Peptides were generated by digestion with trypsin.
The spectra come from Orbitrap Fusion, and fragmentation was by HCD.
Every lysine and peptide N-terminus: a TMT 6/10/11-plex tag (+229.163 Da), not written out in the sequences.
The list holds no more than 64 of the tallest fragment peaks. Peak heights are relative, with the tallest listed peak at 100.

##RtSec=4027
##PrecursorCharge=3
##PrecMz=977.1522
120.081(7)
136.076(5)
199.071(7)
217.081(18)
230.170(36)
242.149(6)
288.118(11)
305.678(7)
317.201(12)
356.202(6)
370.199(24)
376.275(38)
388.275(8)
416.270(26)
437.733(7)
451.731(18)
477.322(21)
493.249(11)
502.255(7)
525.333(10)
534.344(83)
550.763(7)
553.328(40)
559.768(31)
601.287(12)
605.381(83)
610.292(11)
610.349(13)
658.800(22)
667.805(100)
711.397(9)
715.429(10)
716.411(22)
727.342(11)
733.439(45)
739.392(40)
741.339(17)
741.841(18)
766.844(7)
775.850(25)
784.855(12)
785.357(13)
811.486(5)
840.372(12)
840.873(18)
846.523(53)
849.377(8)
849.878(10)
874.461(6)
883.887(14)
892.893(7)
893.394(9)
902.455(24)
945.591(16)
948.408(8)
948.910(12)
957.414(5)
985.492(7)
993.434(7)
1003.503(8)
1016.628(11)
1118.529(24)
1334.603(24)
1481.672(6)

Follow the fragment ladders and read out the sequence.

The precursor ion at m/z 977.1522 carries charge 3+, so its neutral mass is 2928.435 Da.

We read the y series from the C-terminus, starting from water plus a proton (19.018):
y1 376.275: +357.257 = K(+229.16)
y2 477.322: +101.047 = T
y3 534.344: +57.022 = G
y4 605.381: +71.037 = A
y5 733.439: +128.058 = Q
y6 846.523: +113.084 = L/I
y7 945.591: +99.068 = V
y8 1016.628: +71.037 = A
Whole peptide (MH+) minus the last y ion: 1912.81 = residues not identified by this step

Here is the b series, read from the N-terminus and starting from a proton (1.007):
b1 317.201: +316.194 = S with the terminal +229.16
b2 416.270: +99.069 = V
b3 553.328: +137.058 = H
b4 610.349: +57.021 = G
b5 739.392: +129.043 = E
b6 902.455: +163.063 = Y
b7 1003.503: +101.048 = T
b8 1118.529: +115.026 = D
b10 1334.603: +216.074 = a gap that fits C + L/I, or D + T, or E + S (order open)
b11 1481.672: +147.069 = F

Given the precursor mass, the b ion at 1481.672 and the y ion at 1016.628 break bonds that are 432.15 apart: residues not identified by this step

Reading, N- to C-terminus: SVHGEYTD[gap 216.074]F[gap 432.15]AVLQAGTK (unresolved stretches are given as masses). L is written for L/I.

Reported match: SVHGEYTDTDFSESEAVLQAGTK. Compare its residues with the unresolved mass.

216.074 Da is TD, whose residues add up to 216.075.
432.15 Da is SESE, whose residues add up to 432.149.
Peptide mass: 2928.439 Da (calculated).

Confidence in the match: 99%
Explained peaks:
imm(F) 120.081
imm(Y) 136.076
int. TD-H2O 199.071
int. TD 217.081
whole tag 230.170
int. LQ 242.149
int. SEA 288.118
b4++ 305.678
b1+ 317.201
b5++ 370.199
y1+ 376.275
a2+ 388.275
b2+ 416.270
b6++ 451.731
y2+ 477.322
b7-H2O++ 493.249
b7++ 502.255
a3+ 525.333
y3+ 534.344
b8-H2O++ 550.763
b3+ 553.328
b8++ 559.768
b9-H2O++ 601.287
y4+ 605.381
b9++ 610.292
b4+ 610.349
b10-H2O++ 658.800
b10++ 667.805
a5+ 711.397
y5-H2O+ 715.429
y5-NH3+ 716.411
y5+ 733.439
b5+ 739.392
b11++ 741.339
b11++ 13C 741.841
b12-H2O++ 775.850
b12++ 784.855
b12++ 13C 785.357
b13-H2O++ 840.372
b13-H2O++ 13C 840.873
y6+ 846.523
b13++ 849.377
b13++ 13C 849.878
a6+ 874.461
b14-H2O++ 883.887
b14++ 892.893
b14++ 13C 893.394
b6+ 902.455
y7+ 945.591
b15-H2O++ 948.408
b15-H2O++ 13C 948.910
b15++ 957.414
b7-H2O+ 985.492
b7+ 1003.503
y8+ 1016.628
b8+ 1118.529
b10+ 1334.603
b11+ 1481.672